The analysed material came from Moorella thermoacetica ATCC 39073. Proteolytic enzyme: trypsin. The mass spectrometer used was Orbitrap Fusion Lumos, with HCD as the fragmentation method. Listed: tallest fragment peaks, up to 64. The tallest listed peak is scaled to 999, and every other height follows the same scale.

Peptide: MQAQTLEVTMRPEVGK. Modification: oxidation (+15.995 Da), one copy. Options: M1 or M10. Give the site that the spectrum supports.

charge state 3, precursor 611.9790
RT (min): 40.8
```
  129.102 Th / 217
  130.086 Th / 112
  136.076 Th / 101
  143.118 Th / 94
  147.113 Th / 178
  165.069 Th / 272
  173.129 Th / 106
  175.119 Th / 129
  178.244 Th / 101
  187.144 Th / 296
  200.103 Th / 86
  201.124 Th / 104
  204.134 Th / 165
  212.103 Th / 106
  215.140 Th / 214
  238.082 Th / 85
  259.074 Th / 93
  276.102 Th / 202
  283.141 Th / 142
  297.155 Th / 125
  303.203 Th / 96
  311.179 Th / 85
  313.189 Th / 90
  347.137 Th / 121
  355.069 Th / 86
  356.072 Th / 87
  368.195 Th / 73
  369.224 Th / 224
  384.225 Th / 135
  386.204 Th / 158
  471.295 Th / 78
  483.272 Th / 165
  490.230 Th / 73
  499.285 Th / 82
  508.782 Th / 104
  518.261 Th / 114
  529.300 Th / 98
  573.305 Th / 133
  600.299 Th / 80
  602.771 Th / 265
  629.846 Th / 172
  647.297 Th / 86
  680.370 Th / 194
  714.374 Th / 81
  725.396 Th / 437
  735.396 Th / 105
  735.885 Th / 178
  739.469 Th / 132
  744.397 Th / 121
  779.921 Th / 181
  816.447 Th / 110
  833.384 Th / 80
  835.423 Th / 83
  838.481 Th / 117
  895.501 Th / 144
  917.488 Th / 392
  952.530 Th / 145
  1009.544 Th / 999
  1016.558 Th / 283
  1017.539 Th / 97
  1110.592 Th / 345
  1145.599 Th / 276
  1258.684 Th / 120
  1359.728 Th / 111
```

M1 fits y8 at 917.488, y9 at 1016.558 and y10 at 1145.599; the alternative, M10, fails to. The site turns out to be M1: M[Oxidation]QAQTLEVTMRPEVGK.

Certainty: 99%
Labelled peaks: {"y1-H2O": 129.10, "y1-NH3": 130.09, "y1": 147.11, "y2": 204.13, "b2-CH4SO": 212.10, "b2-NH3": 259.07, "b2": 276.10, "b3-CH4SO": 283.14, "y3": 303.20, "b3": 347.14, "y9²⁺": 508.78, "y5": 529.30, "y10²⁺": 573.31, "y11²⁺": 629.85, "y12²⁺": 680.37, "y13-H2O²⁺": 735.40, "y13-NH3²⁺": 735.89, "y13²⁺": 744.40, "y14²⁺": 779.92, "y7": 816.45, "y8": 917.49, "y9": 1016.56, "y10": 1145.60, "y11": 1258.68, "y12": 1359.73}